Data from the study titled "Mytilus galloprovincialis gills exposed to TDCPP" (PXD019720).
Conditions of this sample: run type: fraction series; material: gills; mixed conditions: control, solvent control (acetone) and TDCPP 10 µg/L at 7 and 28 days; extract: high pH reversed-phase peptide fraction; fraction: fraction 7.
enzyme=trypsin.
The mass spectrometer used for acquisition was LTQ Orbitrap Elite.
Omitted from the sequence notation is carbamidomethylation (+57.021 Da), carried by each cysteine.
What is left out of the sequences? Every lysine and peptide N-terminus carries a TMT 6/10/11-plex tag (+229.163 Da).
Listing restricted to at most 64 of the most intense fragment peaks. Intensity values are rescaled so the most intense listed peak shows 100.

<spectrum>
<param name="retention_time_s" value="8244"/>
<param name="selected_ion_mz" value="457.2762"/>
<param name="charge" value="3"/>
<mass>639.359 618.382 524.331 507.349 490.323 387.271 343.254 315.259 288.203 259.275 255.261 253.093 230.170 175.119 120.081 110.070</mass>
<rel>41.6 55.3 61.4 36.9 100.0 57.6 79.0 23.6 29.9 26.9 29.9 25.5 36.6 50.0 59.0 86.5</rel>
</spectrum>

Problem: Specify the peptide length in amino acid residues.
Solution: 9 residues long.

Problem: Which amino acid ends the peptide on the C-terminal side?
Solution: Arginine, R.

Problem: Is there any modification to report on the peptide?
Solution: None.

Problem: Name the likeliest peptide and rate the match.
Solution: LFQLDHVLR, 99%

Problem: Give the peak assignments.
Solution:
110.070: Imm-H
120.081: Imm-F
175.119: y1
230.170: intact tag
253.093: internal DH
288.203: y2
315.259: a1
343.254: b1
387.271: y3
490.323: b2
524.331: y4
618.382: b3
639.359: y5

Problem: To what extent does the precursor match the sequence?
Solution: That is an error of -0.9 ppm, since the calculated m/z is 457.2766.